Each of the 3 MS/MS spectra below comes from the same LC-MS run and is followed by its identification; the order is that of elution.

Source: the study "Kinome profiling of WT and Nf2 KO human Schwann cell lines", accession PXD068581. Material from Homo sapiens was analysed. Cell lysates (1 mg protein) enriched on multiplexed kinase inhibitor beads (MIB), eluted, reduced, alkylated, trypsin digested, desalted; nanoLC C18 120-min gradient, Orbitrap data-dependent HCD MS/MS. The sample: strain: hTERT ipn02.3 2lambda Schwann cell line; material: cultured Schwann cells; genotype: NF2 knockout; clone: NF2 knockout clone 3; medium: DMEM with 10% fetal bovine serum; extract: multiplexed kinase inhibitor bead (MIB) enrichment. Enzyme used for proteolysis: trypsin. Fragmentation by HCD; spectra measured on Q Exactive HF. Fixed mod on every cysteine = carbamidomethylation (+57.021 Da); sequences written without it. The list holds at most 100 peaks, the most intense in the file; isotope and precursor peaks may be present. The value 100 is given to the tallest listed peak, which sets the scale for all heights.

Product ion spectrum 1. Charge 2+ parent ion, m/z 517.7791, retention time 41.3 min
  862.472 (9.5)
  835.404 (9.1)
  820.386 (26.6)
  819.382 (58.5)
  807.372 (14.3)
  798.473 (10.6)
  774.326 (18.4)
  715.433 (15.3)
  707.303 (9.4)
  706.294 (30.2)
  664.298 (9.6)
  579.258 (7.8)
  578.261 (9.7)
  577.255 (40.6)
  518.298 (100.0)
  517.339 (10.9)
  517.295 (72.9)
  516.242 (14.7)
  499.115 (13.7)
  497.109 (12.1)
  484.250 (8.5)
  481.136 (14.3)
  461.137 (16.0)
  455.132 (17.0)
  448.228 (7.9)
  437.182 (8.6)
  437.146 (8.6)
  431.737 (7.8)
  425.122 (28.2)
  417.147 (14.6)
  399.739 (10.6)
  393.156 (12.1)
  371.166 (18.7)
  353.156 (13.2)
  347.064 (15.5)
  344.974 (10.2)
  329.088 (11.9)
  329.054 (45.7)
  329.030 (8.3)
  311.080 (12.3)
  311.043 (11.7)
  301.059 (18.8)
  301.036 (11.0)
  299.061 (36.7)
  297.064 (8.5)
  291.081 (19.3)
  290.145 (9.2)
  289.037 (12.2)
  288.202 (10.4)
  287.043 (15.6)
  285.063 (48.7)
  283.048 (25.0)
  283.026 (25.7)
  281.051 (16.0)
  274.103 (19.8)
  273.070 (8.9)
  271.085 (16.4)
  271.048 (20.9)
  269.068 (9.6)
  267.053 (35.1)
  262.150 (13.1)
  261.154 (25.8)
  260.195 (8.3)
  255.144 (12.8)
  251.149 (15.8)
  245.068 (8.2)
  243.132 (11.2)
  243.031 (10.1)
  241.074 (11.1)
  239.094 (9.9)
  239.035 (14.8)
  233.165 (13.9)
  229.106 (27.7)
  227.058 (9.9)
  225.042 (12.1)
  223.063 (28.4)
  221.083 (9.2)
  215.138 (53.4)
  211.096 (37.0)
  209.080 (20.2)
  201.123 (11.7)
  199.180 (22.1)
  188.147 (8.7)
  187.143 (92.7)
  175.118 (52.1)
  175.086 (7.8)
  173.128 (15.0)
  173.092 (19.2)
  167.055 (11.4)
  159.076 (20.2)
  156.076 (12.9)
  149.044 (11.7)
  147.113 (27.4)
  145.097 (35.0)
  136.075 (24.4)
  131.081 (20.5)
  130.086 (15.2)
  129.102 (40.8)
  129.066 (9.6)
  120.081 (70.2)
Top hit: TAM(ox)VELINK
Assignment confidence: 90%
Source protein: Conserved oligomeric Golgi complex subunit 2 (COG2, Q14746)
Neutral mass: 1033.544 Da
Fragment matches:
y1-18: 129.10
y1-17: 130.09
a2: 145.10
y1: 147.11
b2: 173.09
y2: 261.15
y7-64(2+): 399.74
y7(2+): 431.74
y6: 715.43
y7-64: 798.47
y7: 862.47

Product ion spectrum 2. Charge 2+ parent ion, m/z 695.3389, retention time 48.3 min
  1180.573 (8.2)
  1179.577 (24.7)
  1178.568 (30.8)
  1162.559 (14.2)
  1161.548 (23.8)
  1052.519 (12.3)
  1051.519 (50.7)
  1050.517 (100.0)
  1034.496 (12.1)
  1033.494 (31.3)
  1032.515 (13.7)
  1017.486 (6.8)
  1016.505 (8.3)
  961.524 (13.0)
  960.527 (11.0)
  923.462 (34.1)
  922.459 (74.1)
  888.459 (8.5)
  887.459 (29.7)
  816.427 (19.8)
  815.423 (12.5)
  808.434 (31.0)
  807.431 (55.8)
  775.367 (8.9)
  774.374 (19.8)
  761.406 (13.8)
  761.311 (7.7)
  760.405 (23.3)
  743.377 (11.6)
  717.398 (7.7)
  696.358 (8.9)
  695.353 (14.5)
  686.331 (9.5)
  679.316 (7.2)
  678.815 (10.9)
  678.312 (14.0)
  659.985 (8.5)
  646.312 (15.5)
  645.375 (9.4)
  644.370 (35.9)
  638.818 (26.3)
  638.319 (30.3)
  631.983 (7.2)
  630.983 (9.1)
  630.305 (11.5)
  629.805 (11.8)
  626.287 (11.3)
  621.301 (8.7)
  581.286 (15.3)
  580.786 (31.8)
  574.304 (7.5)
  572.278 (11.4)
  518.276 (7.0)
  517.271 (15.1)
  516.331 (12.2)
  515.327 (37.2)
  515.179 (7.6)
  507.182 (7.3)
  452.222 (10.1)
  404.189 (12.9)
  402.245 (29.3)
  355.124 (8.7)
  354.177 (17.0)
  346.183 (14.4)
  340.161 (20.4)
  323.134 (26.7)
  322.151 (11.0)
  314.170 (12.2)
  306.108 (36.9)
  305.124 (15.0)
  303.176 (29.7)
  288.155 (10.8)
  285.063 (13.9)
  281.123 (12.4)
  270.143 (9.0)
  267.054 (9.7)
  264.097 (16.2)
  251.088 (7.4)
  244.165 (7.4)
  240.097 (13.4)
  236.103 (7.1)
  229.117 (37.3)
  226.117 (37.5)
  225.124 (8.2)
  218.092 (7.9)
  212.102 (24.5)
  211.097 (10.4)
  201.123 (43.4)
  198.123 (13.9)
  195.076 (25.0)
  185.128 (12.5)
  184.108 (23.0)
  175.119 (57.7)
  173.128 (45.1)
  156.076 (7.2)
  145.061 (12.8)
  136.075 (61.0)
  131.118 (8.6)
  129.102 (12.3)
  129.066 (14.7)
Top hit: NPQQDYELVQR
Assignment confidence: 99%
Source protein: Mitogen-activated protein kinase kinase kinase kinase 5 (MAP4K5, Q9Y4K4)
Neutral mass: 1388.663 Da
Fragment matches:
imm. Y: 136.08
y1: 175.12
a2: 184.11
b2-17: 195.08
internal-PQ-28: 198.12
b2: 212.10
internal-PQ: 226.12
y2: 303.18
y5-17(2+): 314.17
b3-18: 322.15
b3-17: 323.13
b3: 340.16
internal-PQQ: 354.18
y3: 402.25
y4: 515.33
y4+i: 516.33
y9-18(2+): 580.79
y9-18(2+)+i: 581.29
y10-17(2+): 629.81
y10-17(2+)+i: 630.31
y10(2+): 638.32
y10(2+)+i: 638.82
y5: 644.37
y5+i: 645.38
parent-18(2+): 686.33
internal-PQQDYE: 761.31
y6: 807.43
y6+i: 808.43
y7: 922.46
y7+i: 923.46
y8-18: 1032.52
y8-17: 1033.49
y8-17+i: 1034.50
y8: 1050.52
y8+i: 1051.52
y8+2i: 1052.52
y9-17: 1161.55
y9-17+i: 1162.56
y9: 1178.57
y9+i: 1179.58
y9+2i: 1180.57

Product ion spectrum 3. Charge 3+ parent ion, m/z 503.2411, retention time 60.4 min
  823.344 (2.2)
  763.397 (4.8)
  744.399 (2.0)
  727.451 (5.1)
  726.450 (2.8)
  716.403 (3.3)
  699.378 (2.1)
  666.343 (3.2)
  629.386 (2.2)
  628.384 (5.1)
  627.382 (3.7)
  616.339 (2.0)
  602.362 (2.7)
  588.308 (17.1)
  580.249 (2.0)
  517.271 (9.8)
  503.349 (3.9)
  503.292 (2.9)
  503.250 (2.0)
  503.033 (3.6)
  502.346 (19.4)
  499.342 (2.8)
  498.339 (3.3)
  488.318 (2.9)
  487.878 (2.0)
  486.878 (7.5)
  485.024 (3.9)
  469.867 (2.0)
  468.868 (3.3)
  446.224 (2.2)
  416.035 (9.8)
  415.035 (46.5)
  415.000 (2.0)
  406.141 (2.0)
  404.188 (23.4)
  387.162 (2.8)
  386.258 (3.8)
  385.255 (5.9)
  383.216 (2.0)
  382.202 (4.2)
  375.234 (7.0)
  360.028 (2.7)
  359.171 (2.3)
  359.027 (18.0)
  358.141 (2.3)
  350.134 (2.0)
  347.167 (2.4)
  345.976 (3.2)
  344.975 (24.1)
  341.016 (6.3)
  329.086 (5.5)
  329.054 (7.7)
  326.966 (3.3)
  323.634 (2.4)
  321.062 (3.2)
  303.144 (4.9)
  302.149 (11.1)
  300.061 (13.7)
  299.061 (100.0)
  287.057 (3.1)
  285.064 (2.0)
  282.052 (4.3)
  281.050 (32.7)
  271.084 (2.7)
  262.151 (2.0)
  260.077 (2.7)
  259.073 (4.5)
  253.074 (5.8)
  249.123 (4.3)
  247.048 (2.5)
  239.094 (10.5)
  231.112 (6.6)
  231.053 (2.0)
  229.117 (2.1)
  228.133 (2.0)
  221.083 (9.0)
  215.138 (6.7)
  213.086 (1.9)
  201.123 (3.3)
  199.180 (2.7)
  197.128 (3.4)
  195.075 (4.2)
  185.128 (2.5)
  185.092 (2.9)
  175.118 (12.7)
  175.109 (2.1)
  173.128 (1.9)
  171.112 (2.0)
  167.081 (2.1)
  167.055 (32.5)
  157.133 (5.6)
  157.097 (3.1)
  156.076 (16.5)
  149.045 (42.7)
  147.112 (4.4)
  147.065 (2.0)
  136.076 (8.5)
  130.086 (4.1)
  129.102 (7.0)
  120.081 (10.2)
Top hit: SGGM(ox)SNELNNIISR
Assignment confidence: 90%
Source protein: ATP-citrate synthase (ACLY, P53396)
Neutral mass: 1506.701 Da
Fragment matches:
y1: 175.12
y2: 262.15
y3: 375.23
y4: 488.32
y5: 602.36
y6-17: 699.38
y6: 716.40
Probable second peptide in the scan: TTDGVYEGVAIGGDR (3+), giving y3 347.17, y4 404.19, y5 517.27, y6 588.31, y8 744.40, b8 823.34